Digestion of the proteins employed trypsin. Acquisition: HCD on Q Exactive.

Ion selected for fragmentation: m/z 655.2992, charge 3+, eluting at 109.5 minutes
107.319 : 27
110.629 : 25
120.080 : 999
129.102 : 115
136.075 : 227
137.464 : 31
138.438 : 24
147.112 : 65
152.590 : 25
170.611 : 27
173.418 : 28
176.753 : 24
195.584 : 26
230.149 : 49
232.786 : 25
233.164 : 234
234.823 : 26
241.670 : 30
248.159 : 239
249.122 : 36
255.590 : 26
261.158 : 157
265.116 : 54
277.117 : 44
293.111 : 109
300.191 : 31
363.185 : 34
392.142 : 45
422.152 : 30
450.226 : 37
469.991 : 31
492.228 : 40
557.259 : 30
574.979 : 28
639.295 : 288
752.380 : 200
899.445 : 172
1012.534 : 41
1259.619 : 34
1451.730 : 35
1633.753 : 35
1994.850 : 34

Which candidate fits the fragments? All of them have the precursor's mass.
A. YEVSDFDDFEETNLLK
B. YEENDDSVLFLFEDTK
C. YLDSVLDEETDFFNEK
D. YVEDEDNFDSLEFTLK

(B)

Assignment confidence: 0.99
Annotated peaks: 120.08 -> F immonium; 639.30 -> y5+; 248.16 -> y2+; 233.16 -> internal LF-CO; 136.08 -> Y immonium; 752.38 -> y6+; 899.45 -> y7+; 261.16 -> internal LF; 129.10 -> y1-H2O+; 293.11 -> b2+; 147.11 -> y1+; 265.12 -> a2+; 230.15 -> y2-H2O+; 392.14 -> internal FED; 277.12 -> internal FE; 1012.53 -> y8+; 492.23 -> y4+; 450.23 -> y7++; 249.12 -> internal FE-CO; 363.19 -> y3+; 300.19 -> internal SVL; 422.15 -> b3+